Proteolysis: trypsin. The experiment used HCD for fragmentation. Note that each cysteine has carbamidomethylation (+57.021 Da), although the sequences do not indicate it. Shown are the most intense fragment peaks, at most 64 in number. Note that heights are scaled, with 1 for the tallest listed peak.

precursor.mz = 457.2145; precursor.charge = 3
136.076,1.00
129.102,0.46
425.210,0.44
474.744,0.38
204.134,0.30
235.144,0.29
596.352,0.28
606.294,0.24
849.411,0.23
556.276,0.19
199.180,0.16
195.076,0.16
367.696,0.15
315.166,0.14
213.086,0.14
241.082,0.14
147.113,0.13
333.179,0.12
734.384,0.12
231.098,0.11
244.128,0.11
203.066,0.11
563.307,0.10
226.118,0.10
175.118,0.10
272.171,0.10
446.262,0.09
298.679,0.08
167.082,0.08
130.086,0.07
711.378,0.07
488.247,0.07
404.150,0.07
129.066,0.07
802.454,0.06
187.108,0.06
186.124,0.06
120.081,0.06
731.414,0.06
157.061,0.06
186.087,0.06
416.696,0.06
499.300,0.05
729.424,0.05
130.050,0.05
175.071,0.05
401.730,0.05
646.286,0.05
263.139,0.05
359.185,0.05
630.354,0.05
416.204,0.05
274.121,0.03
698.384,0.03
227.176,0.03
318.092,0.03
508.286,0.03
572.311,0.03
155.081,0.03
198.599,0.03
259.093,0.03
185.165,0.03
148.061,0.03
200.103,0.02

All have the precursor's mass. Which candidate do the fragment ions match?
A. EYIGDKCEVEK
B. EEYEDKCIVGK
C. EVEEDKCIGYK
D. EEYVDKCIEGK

Choice D (EEYVDKCIEGK).

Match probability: 99%
Fragment annotation:
y1: 147.113
y2: 204.134
y3: 333.179
y4: 446.262
y5: 606.294
y6: 734.384
y6 2+: 367.696
y7: 849.411
y7 2+: 425.210
y8 2+: 474.744
y9 2+: 556.276
b2: 259.093
y1-H2O: 129.102
y1-NH3: 130.086
y2-H2O: 186.124
y2-NH3: 187.108
y3-H2O: 315.166
y6-NH3 2+: 359.185
y7-H2O 2+: 416.204
y7-NH3 2+: 416.696
b2-H2O: 241.082
b3-H2O: 404.150
a2: 231.098
int(YV-CO): 235.144
int(DK): 244.128
int(YV): 263.139
int(CI): 274.121
imm(Y): 136.076